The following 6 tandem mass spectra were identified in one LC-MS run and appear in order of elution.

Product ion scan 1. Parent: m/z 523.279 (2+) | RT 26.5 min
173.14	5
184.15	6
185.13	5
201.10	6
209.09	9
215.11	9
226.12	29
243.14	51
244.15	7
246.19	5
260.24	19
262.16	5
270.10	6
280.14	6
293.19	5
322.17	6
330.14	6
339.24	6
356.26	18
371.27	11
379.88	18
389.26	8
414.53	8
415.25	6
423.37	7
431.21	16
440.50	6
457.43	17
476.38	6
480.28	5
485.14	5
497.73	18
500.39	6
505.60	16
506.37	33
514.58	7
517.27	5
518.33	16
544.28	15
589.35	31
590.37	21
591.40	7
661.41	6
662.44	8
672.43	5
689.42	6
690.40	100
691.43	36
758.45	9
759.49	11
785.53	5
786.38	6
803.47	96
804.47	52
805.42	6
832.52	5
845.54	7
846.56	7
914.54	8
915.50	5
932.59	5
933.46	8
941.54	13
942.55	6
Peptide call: NQLTAEEIK
Reliability: 99%
Chemical formula: C44H76N12O17 | Residues the ladder does not order: N1-Q2, I8-K9
Fragment annotation: 260.24 y2 +IK, 389.26 y3 +E, 518.33 y4 +E, 589.35 y5 +A, 690.40 y6 +T, 803.47 y7 +L, 243.14 b2 +NQ, 356.26 b3 +L, 786.38 b7, 371.27 y3-H2O, 672.43 y6-H2O, 785.53 y7-H2O, 914.54 y8-NH3, 226.12 b2-NH3, 339.24 b3-NH3, 215.11 a2, 758.45 a7, 457.43 y8-H2O++ or b4, 691.43 y6 M+1, 804.47 y7 M+1, 915.50 y8-NH3 M+1

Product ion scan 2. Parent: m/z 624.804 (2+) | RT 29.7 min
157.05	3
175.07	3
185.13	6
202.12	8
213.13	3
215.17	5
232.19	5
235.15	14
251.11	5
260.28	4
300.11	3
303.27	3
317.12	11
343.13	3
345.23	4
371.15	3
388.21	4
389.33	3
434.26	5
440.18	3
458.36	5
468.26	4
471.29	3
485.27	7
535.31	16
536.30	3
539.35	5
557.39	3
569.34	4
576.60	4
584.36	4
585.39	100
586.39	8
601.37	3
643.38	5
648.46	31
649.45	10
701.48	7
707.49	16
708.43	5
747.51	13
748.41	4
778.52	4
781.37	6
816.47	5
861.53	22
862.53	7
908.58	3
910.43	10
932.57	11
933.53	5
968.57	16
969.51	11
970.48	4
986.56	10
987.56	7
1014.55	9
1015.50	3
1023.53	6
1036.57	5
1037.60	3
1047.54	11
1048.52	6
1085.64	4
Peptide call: SNDANVLTMGAR
Reliability: 98%
Chemical formula: C49H85N17O19S | Residues the ladder does not order: S1-N2, G10-A11
Fragment annotation: 175.07 y1 +R, 303.27 y3 +GA, 434.26 y4 +M, 535.31 y5 +T, 648.46 y6 +L, 747.51 y7 +V, 861.53 y8 +N, 932.57 y9 +A, 1047.54 y10 +D, 202.12 b2 +SN, 317.12 b3 +D, 388.21 b4 +A, 601.37 b6 +NV, 185.13 b2-NH3, 300.11 b3-NH3, 371.15 b4-NH3, 485.27 b5-NH3, 584.36 b6-NH3, 986.56 b10-NH3, 536.30 y5 M+1, 649.45 y6 M+1, 748.41 y7 M+1, 862.53 y8 M+1, 933.53 y9 M+1, 987.56 b10-NH3 M+1, 1048.52 y10 M+1

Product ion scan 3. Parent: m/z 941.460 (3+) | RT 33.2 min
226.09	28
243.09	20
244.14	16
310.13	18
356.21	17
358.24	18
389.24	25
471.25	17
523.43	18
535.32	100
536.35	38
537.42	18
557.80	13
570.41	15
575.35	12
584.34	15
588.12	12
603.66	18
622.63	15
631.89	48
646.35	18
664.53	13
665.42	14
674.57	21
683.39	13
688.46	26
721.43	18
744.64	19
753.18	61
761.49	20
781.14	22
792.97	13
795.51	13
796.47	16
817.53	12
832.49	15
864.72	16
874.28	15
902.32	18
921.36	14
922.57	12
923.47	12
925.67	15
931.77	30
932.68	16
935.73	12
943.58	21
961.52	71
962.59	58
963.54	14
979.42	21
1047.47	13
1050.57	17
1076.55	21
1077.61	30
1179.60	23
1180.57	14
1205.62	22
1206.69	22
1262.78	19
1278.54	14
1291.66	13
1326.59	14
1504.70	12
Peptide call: DKNILHMSHEGLELEDPSLEPQYK
Reliability: 99%
Chemical formula: C123H192N32O42S | Residues the ladder does not order: D1-N3, M7-G11, L14-D16, P17-S18, L19-E20, P21-Q22, Y23-K24
Fragment annotation: 310.13 y2 +YK, 535.32 y4 +PQ, 389.24 y6++ +LE, 961.52 y8 +PS, 781.14 y13++, 358.24 b3 +DKN, 471.25 b4 +I, 584.34 b5 +L, 721.43 b6 +H, 631.89 b11++, 688.46 b12++ +L, 1504.70 b13 +E, 753.18 b13++, 931.77 b16++ +LED, 646.35 y5-H2O, 226.09 b2-H2O, 874.28 y15++ or b15++, 1076.55 y9 or b9, 1205.62 y10 or b10, 935.73 prec-H2O+++, 536.35 y4 M+1

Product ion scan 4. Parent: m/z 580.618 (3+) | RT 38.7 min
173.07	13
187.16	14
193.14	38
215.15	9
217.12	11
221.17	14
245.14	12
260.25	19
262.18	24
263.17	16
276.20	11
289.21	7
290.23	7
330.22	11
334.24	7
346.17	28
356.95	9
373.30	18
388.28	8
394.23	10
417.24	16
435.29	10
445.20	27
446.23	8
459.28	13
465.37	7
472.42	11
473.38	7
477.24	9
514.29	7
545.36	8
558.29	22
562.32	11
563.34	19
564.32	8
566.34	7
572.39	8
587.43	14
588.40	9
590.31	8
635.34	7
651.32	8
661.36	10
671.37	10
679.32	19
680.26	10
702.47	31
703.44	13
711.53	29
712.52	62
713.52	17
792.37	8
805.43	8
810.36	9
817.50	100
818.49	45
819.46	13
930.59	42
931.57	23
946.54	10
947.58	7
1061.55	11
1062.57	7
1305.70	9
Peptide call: GYITDEMLDDDVILK
Reliability: 99%
Chemical formula: C76H122N16O28S | Residues the ladder does not order: G1-Y2, D5-E6, L14-K15
Fragment annotation: 260.25 y2 +LK, 373.30 y3 +I, 187.16 y3++, 472.42 y4 +V, 587.43 y5 +D, 702.47 y6 +D, 817.50 y7 +D, 930.59 y8 +L, 1061.55 y9 +M, 1305.70 y11 +DE, 221.17 b2 +GY, 334.24 b3 +I, 435.29 b4 +T, 679.32 b6 +DE, 810.36 b7 +M, 417.24 b4-H2O, 661.36 b6-H2O, 792.37 b7-H2O, 193.14 a2, 651.32 a6, 680.26 b6 M+1, 703.44 y6 M+1, 818.49 y7 M+1, 931.57 y8 M+1, 1062.57 y9 M+1

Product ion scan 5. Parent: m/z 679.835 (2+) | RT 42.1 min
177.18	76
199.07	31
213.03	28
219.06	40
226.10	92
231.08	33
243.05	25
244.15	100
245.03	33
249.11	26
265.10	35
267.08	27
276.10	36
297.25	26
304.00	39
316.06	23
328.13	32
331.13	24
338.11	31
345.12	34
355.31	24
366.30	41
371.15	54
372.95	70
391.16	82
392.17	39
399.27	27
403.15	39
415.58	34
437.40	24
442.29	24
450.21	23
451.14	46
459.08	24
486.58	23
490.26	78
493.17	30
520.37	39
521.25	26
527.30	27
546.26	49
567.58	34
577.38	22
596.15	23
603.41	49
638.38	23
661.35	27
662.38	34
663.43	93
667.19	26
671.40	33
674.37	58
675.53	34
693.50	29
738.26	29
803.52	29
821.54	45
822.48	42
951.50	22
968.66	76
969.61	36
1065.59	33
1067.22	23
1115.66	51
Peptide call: ENFFFALVDKE
Reliability: 99%
Chemical formula: C65H91N13O19 | Residues the ladder does not order: E1-N2, V8-D9, K10-E11
Fragment annotation: 276.10 y2 +KE, 490.26 y4 +VD, 603.41 y5 +L, 674.37 y6 +A, 821.54 y7 +F, 968.66 y8 +F, 1115.66 y9 +F, 244.15 b2 +EN, 803.52 y7-H2O, 226.10 b2-H2O, 738.26 b6-H2O, 391.16 y3 or b3, 951.50 b8-NH3 or y8-NH3, 675.53 y6 M+1, 969.61 y8 M+1

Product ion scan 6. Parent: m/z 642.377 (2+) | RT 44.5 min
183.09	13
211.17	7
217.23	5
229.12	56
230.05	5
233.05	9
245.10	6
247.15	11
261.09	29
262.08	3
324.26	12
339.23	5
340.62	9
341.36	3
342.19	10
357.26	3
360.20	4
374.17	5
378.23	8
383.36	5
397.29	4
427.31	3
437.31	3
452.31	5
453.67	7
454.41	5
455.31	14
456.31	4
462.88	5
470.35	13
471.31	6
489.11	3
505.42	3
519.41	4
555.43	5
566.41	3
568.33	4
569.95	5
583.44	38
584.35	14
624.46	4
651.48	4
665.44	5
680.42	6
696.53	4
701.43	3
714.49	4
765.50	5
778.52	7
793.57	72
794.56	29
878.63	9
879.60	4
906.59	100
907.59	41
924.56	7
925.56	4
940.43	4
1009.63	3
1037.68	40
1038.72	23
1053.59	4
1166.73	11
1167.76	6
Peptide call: KPMILPILMEV
Reliability: 99%
Chemical formula: C60H106N12O14S2 | Residues the ladder does not order: K1-M3
Fragment annotation: 247.15 y2 +EV, 378.23 y3 +M, 701.43 y6 +PIL, 357.26 b3 +KPM, 470.35 b4 +I, 583.44 b5 +L, 680.42 b6 +P, 793.57 b7 +I, 906.59 b8 +L, 1037.68 b9 +M, 1166.73 b10 +E, 229.12 y2-H2O, 360.20 y3-H2O, 339.23 b3-H2O, 452.31 b4-H2O, 566.41 b5-NH3, 555.43 a5, 878.63 a8, 584.35 b5 M+1, 794.56 b7 M+1, 907.59 b8 M+1, 1038.72 b9 M+1, 1167.76 b10 M+1

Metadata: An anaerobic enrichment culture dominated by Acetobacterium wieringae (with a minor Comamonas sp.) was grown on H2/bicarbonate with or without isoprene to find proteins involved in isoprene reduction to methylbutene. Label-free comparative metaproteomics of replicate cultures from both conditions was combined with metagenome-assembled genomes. The peptides result from digestion with trypsin. Note that the data were acquired on Orbitrap Fusion Lumos with HCD fragmentation. Fragments were measured at unit resolution, so match them within 0.5 m/z.